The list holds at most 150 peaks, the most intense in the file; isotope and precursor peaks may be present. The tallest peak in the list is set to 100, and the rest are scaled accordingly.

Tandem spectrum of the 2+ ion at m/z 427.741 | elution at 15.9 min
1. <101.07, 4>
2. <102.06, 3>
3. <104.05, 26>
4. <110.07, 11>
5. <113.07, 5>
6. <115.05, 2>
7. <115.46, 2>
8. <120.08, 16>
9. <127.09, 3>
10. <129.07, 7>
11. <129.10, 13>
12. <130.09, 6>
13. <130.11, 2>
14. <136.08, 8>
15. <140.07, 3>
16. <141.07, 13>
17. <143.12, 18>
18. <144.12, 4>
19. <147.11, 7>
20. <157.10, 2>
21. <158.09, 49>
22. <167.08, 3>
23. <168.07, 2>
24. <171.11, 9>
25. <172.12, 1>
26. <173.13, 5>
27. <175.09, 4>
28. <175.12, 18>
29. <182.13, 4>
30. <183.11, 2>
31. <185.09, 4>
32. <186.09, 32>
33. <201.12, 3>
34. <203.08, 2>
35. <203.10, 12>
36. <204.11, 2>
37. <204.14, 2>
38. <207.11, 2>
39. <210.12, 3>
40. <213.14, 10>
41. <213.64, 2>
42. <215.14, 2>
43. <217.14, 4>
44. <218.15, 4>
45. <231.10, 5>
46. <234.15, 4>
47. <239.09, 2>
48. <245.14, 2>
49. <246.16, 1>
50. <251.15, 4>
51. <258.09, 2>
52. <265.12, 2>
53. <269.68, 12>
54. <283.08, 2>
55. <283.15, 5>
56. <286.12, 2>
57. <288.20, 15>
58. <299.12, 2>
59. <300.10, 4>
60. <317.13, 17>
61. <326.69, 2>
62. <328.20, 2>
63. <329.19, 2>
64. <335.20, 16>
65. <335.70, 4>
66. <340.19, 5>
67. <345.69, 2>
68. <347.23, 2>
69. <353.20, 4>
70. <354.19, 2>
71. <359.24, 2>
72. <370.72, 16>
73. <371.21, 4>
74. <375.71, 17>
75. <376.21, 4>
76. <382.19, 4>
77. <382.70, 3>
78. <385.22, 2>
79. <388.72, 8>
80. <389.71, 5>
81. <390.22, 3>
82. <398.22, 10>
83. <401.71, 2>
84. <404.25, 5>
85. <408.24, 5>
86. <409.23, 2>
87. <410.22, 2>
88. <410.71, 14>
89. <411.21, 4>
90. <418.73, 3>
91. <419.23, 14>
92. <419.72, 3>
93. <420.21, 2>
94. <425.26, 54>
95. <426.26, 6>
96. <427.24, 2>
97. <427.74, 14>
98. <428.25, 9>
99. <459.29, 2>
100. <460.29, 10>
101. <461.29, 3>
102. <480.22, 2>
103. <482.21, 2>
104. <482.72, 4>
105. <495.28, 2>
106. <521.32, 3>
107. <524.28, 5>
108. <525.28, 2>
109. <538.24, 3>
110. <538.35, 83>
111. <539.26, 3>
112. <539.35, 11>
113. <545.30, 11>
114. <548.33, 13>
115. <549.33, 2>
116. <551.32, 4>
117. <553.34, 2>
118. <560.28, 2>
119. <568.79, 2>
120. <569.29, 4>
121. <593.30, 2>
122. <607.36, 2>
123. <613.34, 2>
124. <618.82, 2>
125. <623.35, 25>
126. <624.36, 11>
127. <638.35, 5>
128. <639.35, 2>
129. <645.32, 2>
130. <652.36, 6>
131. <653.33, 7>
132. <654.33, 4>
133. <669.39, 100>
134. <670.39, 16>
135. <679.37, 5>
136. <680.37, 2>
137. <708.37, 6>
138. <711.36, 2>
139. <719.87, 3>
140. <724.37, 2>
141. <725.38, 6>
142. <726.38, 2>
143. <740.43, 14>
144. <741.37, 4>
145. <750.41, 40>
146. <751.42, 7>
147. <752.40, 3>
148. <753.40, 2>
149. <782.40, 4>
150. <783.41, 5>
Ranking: {"NAMLHIR": "90%"}
Modifications: none
Formula: C36H63N13O9S
Backbone bonds with an ion: 6 of 6
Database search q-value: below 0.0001
Protein's organism: Cellulophaga lytica
Labelled peaks: 104.05 -> imm(M), 110.07 -> imm(H), 158.09 -> a2, 175.09 -> AM-CO internal, 175.12 -> y1, 186.09 -> b2, 203.08 -> AM internal, 251.15 -> LH internal, 269.68 -> y4++, 288.20 -> y2, 299.12 -> b3-H2O, 300.10 -> b3-NH3, 317.13 -> b3, 326.69 -> y5-NH3++, 335.20 -> y5++, 335.70 -> y5++ iso1, 370.72 -> y6++, 371.21 -> y6++ iso1, 382.19 -> MLH internal, 408.24 -> y3-NH3, 418.73 -> precursor-H2O++, 419.23 -> precursor-NH3++, 419.72 -> precursor-NH3++ iso1, 425.26 -> y3, 426.26 -> y3 iso1, 427.74 -> precursor++, 495.28 -> MLHI internal, 521.32 -> y4-NH3, 538.35 -> y4, 539.35 -> y4 iso1, 652.36 -> y5-NH3, 669.39 -> y5, 670.39 -> y5 iso1, 740.43 -> y6
Probable co-eluting peptide: AGSSFGISK, charge 2, m/z 427.23; its peaks: 129.07 -> b2, 147.11 -> y1, 234.15 -> y2, 347.23 -> y3, 404.25 -> y4, 551.32 -> y5, 638.35 -> y6, 782.40 -> y8

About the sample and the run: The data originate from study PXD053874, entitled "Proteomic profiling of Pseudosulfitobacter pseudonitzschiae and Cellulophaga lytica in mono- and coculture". Species in the dataset: Cellulophaga lytica and Pseudosulfitobacter pseudonitzschiae. Sample details: material: cells from agar colonies; medium: RMAR agar (1.2% agar). Proteolysis was carried out with trypsin. Acquisition: HCD on Orbitrap Exploris 480.